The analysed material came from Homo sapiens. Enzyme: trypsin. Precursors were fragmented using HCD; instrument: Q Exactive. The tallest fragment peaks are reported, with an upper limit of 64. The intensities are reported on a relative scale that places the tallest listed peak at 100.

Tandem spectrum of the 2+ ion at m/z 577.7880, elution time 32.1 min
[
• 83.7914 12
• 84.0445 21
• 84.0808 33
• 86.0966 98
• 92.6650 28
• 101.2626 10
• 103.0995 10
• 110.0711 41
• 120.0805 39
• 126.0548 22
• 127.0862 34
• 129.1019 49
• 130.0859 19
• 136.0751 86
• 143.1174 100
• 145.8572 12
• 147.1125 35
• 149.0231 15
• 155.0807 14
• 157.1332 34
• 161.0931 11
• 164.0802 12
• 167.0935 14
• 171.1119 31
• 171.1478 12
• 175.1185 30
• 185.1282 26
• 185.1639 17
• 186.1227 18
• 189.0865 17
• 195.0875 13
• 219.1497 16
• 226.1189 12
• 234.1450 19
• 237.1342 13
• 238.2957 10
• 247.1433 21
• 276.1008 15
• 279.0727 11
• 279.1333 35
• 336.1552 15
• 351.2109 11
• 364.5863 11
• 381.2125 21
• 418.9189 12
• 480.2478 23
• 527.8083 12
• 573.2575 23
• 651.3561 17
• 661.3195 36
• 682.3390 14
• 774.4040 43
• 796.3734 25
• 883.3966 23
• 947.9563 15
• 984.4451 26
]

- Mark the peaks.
  147.1125 (y1 +K), 234.1450 (y2 +S), 381.2125 (y3 +F), 682.3390 (y6 +SDV), 796.3734 (y7 +N), 984.4451 (y9 +TS), 171.1119 (b2 +GI), 129.1019 (y1-H2O), 130.0859 (y1-NH3), 143.1174 (a2), 84.0808 (K-NH3 immonium), 86.0966 (L/I immonium), 120.0805 (F immonium)

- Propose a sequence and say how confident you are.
  GITSNSDVFSK (99%)

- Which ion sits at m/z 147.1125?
  The peak at m/z 147.1125 comes from y1, that is, the last residue (K), charge 1+.

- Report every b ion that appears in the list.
  b2.

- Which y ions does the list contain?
  y1, y2, y3, y6, y7 and y9.

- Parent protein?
  Protein disulfide-isomerase (P4HB, P07237), residues 185 to 195.